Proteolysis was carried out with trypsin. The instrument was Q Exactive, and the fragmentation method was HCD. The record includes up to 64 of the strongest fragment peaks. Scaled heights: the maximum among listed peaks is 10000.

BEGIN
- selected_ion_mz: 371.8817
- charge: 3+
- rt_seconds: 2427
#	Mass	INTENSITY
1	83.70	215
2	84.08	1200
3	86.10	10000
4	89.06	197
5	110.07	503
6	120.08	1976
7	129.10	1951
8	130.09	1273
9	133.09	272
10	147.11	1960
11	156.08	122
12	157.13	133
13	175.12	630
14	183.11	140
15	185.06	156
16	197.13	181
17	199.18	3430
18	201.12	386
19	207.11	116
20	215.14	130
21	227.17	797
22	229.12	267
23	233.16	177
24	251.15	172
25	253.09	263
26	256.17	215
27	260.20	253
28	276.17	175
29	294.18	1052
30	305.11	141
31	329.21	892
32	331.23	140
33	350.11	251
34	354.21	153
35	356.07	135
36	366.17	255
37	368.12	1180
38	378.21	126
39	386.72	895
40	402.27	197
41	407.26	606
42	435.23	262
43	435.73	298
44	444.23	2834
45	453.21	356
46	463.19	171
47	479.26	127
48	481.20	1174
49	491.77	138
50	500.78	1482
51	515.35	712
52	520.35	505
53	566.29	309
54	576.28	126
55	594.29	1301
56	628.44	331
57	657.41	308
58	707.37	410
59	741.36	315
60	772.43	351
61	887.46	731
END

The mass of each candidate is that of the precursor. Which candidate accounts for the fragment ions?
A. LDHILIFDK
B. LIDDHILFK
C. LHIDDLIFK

B (LIDDHILFK). Per candidate, the matched b and y ions number 5 for A, 14 for B and 9 for C.

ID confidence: very strong
Fragment assignments: 84.08 (imm K-NH3); 86.10 (imm L/I); 110.07 (imm H); 120.08 (imm F); 129.10 (y1-H2O+); 130.09 (y1-NH3+); 147.11 (y1+); 199.18 (a2+); 201.12 (internal ID-CO); 227.17 (b2+); 229.12 (internal ID); 251.15 (internal HI); 253.09 (internal DH); 276.17 (y2-H2O+); 294.18 (y2+); 329.21 (y5++); 368.12 (internal DDH); 386.72 (y6++); 407.26 (y3+); 435.23 (y7-H2O++); 435.73 (y7-NH3++); 444.23 (y7++); 479.26 (internal DHIL); 481.20 (internal IDDH); 491.77 (y8-H2O++); 500.78 (y8++); 520.35 (y4+); 566.29 (a5+); 576.28 (b5-H2O+); 594.29 (b5+); 657.41 (y5+); 707.37 (b6+); 772.43 (y6+); 887.46 (y7+)